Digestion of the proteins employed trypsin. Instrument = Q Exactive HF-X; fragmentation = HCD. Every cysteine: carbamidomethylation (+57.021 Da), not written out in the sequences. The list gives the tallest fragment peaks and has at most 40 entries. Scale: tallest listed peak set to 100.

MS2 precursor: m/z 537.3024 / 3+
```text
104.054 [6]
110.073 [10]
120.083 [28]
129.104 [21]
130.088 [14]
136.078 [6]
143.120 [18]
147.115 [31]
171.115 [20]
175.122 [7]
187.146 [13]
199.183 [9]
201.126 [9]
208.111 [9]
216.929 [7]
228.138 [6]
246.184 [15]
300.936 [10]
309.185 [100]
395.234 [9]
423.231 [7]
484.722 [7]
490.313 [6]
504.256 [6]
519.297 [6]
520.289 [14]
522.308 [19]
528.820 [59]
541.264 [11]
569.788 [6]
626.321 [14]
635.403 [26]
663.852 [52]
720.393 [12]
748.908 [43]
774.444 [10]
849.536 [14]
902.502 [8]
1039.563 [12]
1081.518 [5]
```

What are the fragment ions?
104.054 [imm M], 110.073 [imm H], 120.083 [imm F], 129.104 [y1-H2O], 130.088 [y1-NH3], 143.120 [a2], 147.115 [y1], 171.115 [b2], 228.138 [int(GIG)], 246.184 [y2], 490.313 [y4], 520.289 [y8²⁺], 626.321 [b11²⁺], 663.852 [y11²⁺], 720.393 [y12²⁺], 748.908 [y13²⁺], 774.444 [y6], 902.502 [y7], 1039.563 [y8]

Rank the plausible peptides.
LGIGMVHQHFMLVK - near certain, 99%

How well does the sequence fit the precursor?
Calculation gives m/z 537.2950, hence an error of +13.7 ppm.

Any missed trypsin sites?
None.

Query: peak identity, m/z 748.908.
For m/z 748.908, the assignment is y13²⁺: the last 13 residues (GIGMVHQHFMLVK), charge 2+.